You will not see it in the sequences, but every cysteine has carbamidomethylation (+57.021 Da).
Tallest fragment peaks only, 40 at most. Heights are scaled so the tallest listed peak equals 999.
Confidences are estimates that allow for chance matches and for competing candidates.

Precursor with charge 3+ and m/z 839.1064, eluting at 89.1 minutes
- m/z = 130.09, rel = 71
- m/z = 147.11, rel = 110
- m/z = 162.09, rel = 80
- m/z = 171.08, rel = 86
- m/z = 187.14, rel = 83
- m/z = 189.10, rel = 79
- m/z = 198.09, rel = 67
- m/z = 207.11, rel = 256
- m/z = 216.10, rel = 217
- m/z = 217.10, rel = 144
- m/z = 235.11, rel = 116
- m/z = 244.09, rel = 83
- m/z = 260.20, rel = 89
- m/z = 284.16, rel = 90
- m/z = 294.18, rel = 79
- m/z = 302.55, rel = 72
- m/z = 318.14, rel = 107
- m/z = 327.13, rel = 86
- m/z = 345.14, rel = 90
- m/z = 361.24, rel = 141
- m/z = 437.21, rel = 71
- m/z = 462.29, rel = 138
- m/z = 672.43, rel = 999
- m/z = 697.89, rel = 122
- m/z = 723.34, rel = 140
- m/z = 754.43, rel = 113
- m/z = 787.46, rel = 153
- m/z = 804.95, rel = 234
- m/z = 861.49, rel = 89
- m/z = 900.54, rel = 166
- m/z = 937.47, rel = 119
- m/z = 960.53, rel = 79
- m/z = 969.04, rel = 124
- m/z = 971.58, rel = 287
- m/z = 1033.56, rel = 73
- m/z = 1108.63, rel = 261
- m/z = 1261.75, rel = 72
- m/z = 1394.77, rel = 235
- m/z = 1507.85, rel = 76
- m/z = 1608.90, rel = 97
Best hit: FSTNENTLTLGTQHALDPLTTLK (confident)
Intensity explained: 84% | Bonds covered: 16 of 22 | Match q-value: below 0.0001 | Precursor neutral mass: 2514.297 Da
Fragment assignments: 147.11 is y1; 260.20 is y2; 361.24 is y3; 462.29 is y4; 672.43 is y6; 787.46 is y7; 900.54 is y8; 971.58 is y9; 1108.63 is y10; 1394.77 is y13; 697.89 is y13^2+; 1507.85 is y14; 754.43 is y14^2+; 1608.90 is y15; 804.95 is y15^2+; 861.49 is y16^2+; 969.04 is y18^2+; 1033.56 is y19^2+; 235.11 is b2; 130.09 is y1-17; 960.53 is y18-17^2+; 217.10 is b2-18; 318.14 is b3-18; 207.11 is a2; 198.09 is internal TN-18; 216.10 is internal TN; 244.09 is internal NE; 327.13 is internal TNE-18; 345.14 is internal TNE; 437.21 is internal HALD

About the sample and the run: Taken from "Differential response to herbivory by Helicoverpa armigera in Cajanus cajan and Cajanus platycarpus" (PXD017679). The sample is from Cajanus cajan. The sample: material: leaf. The digesting enzyme was trypsin. The instrument was Q Exactive HF.